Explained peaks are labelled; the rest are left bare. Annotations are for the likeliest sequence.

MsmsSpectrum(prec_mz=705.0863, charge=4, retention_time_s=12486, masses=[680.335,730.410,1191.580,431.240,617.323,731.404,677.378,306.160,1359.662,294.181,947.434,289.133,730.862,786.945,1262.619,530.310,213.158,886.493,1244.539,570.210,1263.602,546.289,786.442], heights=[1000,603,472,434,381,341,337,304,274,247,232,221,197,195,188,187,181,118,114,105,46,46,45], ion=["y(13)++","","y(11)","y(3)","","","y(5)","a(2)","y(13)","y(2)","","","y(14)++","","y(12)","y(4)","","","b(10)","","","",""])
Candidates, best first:
- WFNDEKGYGFITPAGGGDDLFVHFK [0.90]
Modifications: none
Chemical formula: C134H181N31O37
Monoisotopic mass: 2816.3235 Da
Precursor mass error: -2.6 ppm
Matched intensity: 60%
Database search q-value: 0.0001
Stretches of unproven order: W1-F10, G15-L20, F24-K25

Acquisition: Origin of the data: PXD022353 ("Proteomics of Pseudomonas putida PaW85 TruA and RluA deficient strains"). The biological material was derived from Pseudomonas putida KT2440. Sample conditions: strain: PaW85 (KT2440 isogenic); material: whole cells; genotype: truA deletion; medium: M9 glucose + casamino acids; time: mid-log phase. Digested with trypsin. MS/MS acquired on LTQ Orbitrap XL.